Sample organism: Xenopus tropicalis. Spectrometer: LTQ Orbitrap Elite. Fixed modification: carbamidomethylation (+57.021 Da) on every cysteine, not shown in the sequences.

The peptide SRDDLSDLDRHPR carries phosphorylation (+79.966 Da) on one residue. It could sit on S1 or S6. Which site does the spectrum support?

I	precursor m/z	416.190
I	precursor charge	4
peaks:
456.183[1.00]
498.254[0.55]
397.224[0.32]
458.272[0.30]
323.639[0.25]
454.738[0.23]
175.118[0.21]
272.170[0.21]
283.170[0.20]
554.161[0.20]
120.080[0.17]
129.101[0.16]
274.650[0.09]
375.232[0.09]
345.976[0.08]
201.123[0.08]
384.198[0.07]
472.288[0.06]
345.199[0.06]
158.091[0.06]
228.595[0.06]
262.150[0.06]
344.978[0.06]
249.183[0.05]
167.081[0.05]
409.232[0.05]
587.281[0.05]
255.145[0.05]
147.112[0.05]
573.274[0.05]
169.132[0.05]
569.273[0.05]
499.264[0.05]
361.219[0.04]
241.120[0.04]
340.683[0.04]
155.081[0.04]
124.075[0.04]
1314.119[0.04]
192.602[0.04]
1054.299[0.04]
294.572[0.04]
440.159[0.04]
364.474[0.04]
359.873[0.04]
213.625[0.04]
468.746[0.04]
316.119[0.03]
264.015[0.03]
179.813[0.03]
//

Checked against y8²⁺ at 498.254 and b4 at 554.161: S1 fits, no fit for S6. S1 is the modified position, so the peptide reads S[+79.9663]RDDLSDLDRHPR.

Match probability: 0.99
Marked peaks: y1-NH3 158.091 | y1 175.118 | internal LS 201.123 | b4-H3PO4²⁺ 228.595 | y2-NH3 255.145 | y2 272.170 | y4²⁺ 283.170 | y5²⁺ 340.683 | y6²⁺ 397.224 | y3 409.232 | y7²⁺ 454.738 | b4-H3PO4 456.183 | y8²⁺ 498.254 | b4 554.161 | b5-H3PO4 569.273